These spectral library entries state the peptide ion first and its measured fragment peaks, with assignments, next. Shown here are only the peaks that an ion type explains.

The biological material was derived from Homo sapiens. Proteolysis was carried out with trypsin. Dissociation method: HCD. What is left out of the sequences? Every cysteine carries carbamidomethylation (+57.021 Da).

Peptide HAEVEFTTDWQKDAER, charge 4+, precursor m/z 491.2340
(110.07, 47) [immonium H]
(120.08, 100) [immonium F]
(159.09, 23) [immonium W]
(175.12, 28) [y1]
(181.11, 7) [a2]
(209.10, 44) [b2]
(221.13, 14) [internal FT-CO]
(231.11, 9) [internal FT-H2O]
(249.12, 7) [internal FT]
(320.14, 29) [b3-H2O]
(338.15, 42) [b3]
(375.20, 31) [y3]
(409.22, 15) [a4]
(437.21, 74) [b4]
(466.73, 37) [y7++]
(486.73, 9) [precursor-H2O++++]
(486.98, 12) [precursor-H2O++++ iso1]
(524.25, 31) [y8++]
(538.26, 9) [a5]
(548.25, 7) [b5-H2O]
(565.77, 8) [y9-H2O++]
(566.26, 81) [b5]
(574.77, 66) [y9++]
(616.29, 7) [y10-H2O++]
(618.32, 38) [y5]
(625.29, 66) [y10++]
(689.82, 12) [y11-H2O++]
(698.83, 32) [y11++]
(713.33, 17) [b6]
(729.35, 8) [y6-NH3]
(746.38, 26) [y6]
(932.46, 17) [y7]
(1047.48, 13) [y8]
Confidence: good, 90%

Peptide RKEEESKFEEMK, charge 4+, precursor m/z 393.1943
(102.06, 33) [immonium E]
(104.05, 22) [immonium M]
(112.09, 5) [immonium R-NH3]
(120.08, 67) [immonium F]
(129.10, 100) [y1-H2O]
(130.09, 34) [y1-NH3]
(147.11, 38) [y1]
(198.62, 6) [b3-H2O++]
(207.63, 5) [b3++]
(216.13, 8) [internal SK]
(241.08, 7) [internal EE-H2O]
(249.12, 4) [internal FE-CO]
(259.09, 6) [internal EE]
(260.14, 3) [y2-H2O]
(268.18, 5) [b2-NH3]
(277.12, 5) [internal FE]
(278.15, 23) [y2]
(285.20, 8) [b2]
(380.18, 3) [b6++]
(388.69, 7) [precursor-H2O++++]
(388.94, 4) [precursor-NH3++++]
(389.18, 13) [y3-H2O]
(396.23, 7) [b3-H2O]
(406.16, 4) [internal FEE]
(407.20, 7) [y3]
(431.54, 5) [b10+++]
(435.23, 3) [b7-H2O++]
(444.24, 8) [b7++]
(449.72, 4) [y7++]
(450.22, 4) [y7++ iso1]
(505.23, 7) [y8-H2O++]
(508.76, 6) [b8-H2O++]
(518.23, 7) [y4-H2O]
(536.24, 12) [y4]
(582.29, 3) [b9++]
(582.79, 5) [b9++ iso1]
(646.81, 10) [b10++]
(672.33, 6) [b5]
(683.30, 10) [y5]
(741.35, 4) [b6-H2O]
(759.36, 5) [b6]
Confidence: firm, 99%